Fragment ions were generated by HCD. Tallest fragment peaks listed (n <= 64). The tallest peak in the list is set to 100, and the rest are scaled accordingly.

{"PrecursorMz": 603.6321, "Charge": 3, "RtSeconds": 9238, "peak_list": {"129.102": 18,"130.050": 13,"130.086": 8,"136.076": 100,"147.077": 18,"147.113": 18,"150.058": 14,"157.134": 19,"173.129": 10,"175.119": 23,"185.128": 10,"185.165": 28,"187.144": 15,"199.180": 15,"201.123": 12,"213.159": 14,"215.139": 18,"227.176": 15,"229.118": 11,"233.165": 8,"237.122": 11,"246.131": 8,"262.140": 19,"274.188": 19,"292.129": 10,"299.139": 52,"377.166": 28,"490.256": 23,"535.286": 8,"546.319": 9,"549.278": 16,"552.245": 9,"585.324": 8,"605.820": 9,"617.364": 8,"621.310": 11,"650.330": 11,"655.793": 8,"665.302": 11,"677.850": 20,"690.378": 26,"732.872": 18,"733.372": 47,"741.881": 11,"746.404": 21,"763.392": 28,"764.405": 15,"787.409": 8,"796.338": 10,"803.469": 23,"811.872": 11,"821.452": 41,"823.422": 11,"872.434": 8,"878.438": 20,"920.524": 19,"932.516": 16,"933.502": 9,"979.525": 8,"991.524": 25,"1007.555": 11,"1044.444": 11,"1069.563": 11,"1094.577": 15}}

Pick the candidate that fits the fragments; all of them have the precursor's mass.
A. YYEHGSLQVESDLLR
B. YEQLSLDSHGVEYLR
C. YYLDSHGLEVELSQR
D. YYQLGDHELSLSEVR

D (YYQLGDHELSLSEVR). b and y ions matched: 3 for A, 2 for B, 3 for C and 12 for D.

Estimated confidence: near certain, 99%
Fragment matches: 136.076 imm. Y, 175.119 y1, 237.122 y4-17^2+, 274.188 y2, 299.139 a2, 490.256 y4, 535.286 y9^2+, 549.278 y14^3+, 621.310 y11^2+, 677.850 y12^2+, 690.378 y6, 732.872 y13-18^2+, 733.372 y13-17^2+, 741.881 y13^2+, 803.469 y7, 823.422 y14^2+, 932.516 y8, 1069.563 y9